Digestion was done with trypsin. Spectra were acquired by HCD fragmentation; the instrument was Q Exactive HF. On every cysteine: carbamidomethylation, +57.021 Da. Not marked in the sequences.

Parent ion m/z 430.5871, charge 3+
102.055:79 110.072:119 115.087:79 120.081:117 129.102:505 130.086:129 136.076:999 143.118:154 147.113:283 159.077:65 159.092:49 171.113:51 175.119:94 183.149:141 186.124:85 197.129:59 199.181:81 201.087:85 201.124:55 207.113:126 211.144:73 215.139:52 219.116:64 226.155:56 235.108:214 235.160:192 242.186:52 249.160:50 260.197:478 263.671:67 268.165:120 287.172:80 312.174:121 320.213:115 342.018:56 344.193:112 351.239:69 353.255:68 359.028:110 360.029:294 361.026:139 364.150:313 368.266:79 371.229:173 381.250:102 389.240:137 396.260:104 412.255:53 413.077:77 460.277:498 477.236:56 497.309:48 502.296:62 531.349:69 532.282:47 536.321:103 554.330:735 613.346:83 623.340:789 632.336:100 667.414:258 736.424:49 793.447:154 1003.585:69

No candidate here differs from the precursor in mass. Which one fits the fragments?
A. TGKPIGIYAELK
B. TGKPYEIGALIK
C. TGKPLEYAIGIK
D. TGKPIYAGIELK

Answer: A

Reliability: very high, 99%
Fragment matches: [(147.11, "y1"), (260.20, "y2"), (389.24, "y3"), (460.28, "y4"), (623.34, "y5"), (312.17, "y5^2"), (736.42, "y6"), (793.45, "y7"), (1003.59, "y9"), (502.30, "y9^2"), (159.08, "b2"), (287.17, "b3"), (497.31, "b5"), (249.16, "b5^2"), (554.33, "b6"), (667.41, "b7"), (129.10, "y1-18"), (130.09, "y1-17"), (242.19, "y2-18"), (371.23, "y3-18"), (536.32, "b6-18"), (143.12, "int IG-28"), (171.11, "int IG"), (183.15, "int PI-28"), (186.12, "int GK"), (201.09, "int AE"), (207.11, "int YA-28"), (211.14, "int PI"), (226.16, "int KP"), (235.11, "int YA"), (268.17, "int PIG"), (364.15, "int YAE"), (381.25, "int PIGI"), (396.26, "int GKPI"), (477.24, "int IYAE"), (102.06, "E immonium"), (136.08, "Y immonium")]